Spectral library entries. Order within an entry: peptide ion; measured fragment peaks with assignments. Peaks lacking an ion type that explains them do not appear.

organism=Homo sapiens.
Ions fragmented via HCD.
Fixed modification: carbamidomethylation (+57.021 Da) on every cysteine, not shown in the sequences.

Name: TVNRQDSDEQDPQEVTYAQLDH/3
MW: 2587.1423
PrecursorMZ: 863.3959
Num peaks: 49
110.072 3 Imm-H
156.078 18 y1
173.130 19 a2
201.125 10 b2
226.120 37 PQ internal
240.100 3 EQ-H2O internal
244.095 6 QD internal
258.111 3 EQ internal
271.106 10 y2
341.147 2 QDP internal
355.164 32 PQE internal
357.179 2 QEV internal
384.192 15 y3
454.232 12 PQEV internal
470.193 7 EQDP internal
471.270 3 b4
494.238 3 y4-H2O
495.226 7 y4-NH3
512.251 9 y4
583.289 29 y5
599.332 9 b5
635.782 3 b11-H2O 2+
636.271 6 b11-NH3 2+
641.811 8 y11-H2O 2+
642.303 15 y11-NH3 2+
644.782 10 b11 2+
650.817 52 y11 2+
714.360 18 b6
746.353 25 y6
748.332 6 b13-H2O 2+
757.337 7 b13 2+
801.389 10 b7
813.346 6 b14-NH3 2+
821.851 12 b14 2+
847.399 64 y7
916.423 24 b8
928.459 3 y8-H2O
946.469 32 y8
1045.466 19 b9
1057.499 6 y9-H2O
1075.514 30 y9
1173.526 21 b10
1186.556 7 y10-NH3
1187.555 7 y10-NH3 isotope
1270.538 6 b11-H2O
1271.529 8 b11-NH3
1288.551 100 b11
1300.622 23 y11
1415.665 6 y12
Certainty: 99%